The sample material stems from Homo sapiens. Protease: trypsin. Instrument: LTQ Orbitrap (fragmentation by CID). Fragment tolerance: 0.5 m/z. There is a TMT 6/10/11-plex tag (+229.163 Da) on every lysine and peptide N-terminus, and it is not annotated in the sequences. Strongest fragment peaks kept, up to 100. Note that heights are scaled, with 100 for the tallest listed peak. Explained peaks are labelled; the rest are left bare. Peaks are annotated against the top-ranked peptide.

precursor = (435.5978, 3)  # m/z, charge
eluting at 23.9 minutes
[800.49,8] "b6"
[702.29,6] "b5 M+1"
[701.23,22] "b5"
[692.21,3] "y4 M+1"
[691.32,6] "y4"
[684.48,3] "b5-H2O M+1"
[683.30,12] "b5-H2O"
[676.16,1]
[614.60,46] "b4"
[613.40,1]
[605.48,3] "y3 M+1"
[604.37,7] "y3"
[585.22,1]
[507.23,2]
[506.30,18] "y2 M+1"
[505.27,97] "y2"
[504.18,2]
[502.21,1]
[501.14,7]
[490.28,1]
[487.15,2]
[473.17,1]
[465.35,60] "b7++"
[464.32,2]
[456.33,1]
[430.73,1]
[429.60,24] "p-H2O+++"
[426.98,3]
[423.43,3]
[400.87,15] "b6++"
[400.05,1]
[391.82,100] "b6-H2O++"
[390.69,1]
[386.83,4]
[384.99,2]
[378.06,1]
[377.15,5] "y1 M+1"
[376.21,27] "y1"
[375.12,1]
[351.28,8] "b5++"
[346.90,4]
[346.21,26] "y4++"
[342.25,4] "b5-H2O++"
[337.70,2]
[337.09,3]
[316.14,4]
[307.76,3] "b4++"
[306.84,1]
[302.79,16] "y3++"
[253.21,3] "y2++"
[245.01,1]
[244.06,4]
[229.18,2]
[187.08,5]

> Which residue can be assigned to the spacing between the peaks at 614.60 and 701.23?
Observed 86.63, residue mass 87.03, matched to serine (S).

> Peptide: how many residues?
A total of 8 residues.

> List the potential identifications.
GDVISVEK (very strong)